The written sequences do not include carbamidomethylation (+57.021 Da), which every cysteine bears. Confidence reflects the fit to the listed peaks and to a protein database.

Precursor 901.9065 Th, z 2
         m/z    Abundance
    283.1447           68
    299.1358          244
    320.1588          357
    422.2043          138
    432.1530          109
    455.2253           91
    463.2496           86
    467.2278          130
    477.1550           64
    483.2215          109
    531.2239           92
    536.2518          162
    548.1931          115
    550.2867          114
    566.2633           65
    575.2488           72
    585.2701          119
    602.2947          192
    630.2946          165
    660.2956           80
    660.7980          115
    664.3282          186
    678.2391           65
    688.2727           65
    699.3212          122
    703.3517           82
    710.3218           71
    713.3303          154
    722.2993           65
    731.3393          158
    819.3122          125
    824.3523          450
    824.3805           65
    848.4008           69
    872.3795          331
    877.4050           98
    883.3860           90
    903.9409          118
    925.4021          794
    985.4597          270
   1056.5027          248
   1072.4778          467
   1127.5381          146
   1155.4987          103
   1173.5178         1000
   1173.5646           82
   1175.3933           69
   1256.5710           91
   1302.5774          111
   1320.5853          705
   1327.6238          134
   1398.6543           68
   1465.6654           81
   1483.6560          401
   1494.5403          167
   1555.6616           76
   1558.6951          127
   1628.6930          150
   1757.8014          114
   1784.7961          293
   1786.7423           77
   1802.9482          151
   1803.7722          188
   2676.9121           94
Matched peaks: y5 463.2496, y6 550.2867, y7 664.3282, y8 824.3523, y9 925.4021, y10 1072.4778, y11 1173.5178, y12 1320.5853, y12²⁺ 660.7980, y13 1483.6560, b3 320.1588, b4 483.2215, b5 630.2946, b6 731.3393, y11-H2O 1155.4987, y12-H2O 1302.5774, y13-H2O 1465.6654, y14-H2O 1628.6930, b6-H2O 713.3303, a4 455.2253, a5 602.2947, internal-YYFT 575.2488
Best candidate: GVYYFTFTCNSGTTGK (prob. 99%)
Mods: only the fixed ones; Theoretical neutral mass: 1801.7981 Da; Precursor mass error: +0.2 ppm; Intensity explained: 54%; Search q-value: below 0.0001; Measured neutral mass: 1801.798 Da; Order not shown by the fragments: G1-Y3, G12-K16
Apparently also in the isolation window: NMCAAEAALGDYNFEK (2+), giving b4 477.1550, b5 548.1931, b8 819.3122, y7 872.3795, y8 985.4597, y9 1056.5027, y10 1127.5381, y11 1256.5710, y13 1398.6543

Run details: The proteins had been digested by trypsin. Acquisition was done on timsTOF Pro.